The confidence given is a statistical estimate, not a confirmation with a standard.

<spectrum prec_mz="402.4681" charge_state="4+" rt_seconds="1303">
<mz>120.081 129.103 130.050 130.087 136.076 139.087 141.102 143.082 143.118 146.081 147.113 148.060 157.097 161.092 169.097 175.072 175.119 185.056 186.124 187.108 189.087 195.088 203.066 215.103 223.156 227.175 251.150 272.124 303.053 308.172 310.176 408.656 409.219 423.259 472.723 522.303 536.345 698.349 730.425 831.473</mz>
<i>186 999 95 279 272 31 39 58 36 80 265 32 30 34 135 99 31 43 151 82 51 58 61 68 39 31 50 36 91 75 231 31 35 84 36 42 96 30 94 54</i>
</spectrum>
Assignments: y_1-H2O+ (129.103); y_1-NH3+ (130.087); Imm-Y (136.076); y_1+ (147.113); a_2+ (187.108); b_2+ (215.103); internal GHL (308.172); y_2+ (310.176); internal TGHL (409.219); y_3+ (423.259); y_4+ (536.345); y_6+ (730.425); y_7+ (831.473)
Best candidate: VDSGKSTTTGHLIYK 99%
Mods: none
Calculated monoisotopic mass: 1605.8362 Da
Explained intensity: 62%
Measured neutral mass: 1605.843 Da
Specificity: one end was not made by the enzyme

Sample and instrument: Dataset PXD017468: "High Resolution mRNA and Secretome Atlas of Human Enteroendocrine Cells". The sample derives from Homo sapiens. The sample: material: organoid conditioned medium; treatment: forskolin; dose: 10 µM; time: 24 h secretion after 5 days differentiation; extract: 10 kDa filtrate, endogenous peptides. Digestion was done with trypsin. The spectra come from Q Exactive HF, and fragmentation was by HCD.